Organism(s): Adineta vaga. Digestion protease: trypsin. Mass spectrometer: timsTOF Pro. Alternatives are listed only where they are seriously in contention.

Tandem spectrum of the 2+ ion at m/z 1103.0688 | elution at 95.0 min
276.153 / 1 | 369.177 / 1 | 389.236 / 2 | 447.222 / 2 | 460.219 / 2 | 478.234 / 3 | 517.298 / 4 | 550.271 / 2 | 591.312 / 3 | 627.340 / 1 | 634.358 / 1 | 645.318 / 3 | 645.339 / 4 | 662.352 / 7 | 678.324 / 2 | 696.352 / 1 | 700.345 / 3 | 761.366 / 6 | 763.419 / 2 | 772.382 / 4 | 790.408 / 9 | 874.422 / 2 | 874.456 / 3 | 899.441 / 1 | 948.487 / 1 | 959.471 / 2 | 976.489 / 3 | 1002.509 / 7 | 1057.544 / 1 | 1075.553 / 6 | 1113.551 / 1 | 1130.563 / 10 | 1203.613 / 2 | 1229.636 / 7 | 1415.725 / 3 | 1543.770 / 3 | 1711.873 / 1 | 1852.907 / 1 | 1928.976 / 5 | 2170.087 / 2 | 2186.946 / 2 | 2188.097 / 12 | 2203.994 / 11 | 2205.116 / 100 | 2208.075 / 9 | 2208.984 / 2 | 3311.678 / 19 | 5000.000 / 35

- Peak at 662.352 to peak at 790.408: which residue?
  The interval measures 128.056 and matches glutamine (Q), residue mass 128.059.

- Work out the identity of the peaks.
  276.153 y2+, 389.236 y3+, 460.219 b4-H2O+, 478.234 b4+, 517.298 y4+, 591.312 b5+, 634.358 a6+, 645.318 b6-NH3+, 662.352 b6+, 761.366 y6+, 772.382 y12++, 790.408 b7+, 874.456 y7+, 948.487 a8+, 959.471 b8-NH3+, 976.489 b8+, 1002.509 y8+, 1057.544 b9-H2O+, 1075.553 b9+, 1113.551 y9-NH3+, 1130.563 y9+, 1203.613 b10+, 1229.636 y10+, 1415.725 y11+, 1543.770 y12+, 1928.976 y16+, 2205.116 parent+

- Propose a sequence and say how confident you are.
  - LYSNLAQWVQQLDEQIEK | confident

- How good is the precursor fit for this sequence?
  The m/z calculates to 1103.0630, so the error is +5.3 ppm.

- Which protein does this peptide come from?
  Dynein heavy chain, cytoplasmic (EDS130_LOCUS21755, A0A814RNX3, Adineta ricciae), residues 927 to 944 (shared; other genes: 8).

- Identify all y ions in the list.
  y2, y3, y4, y6, y7, y8, y9, y10, y11, y12 and y16.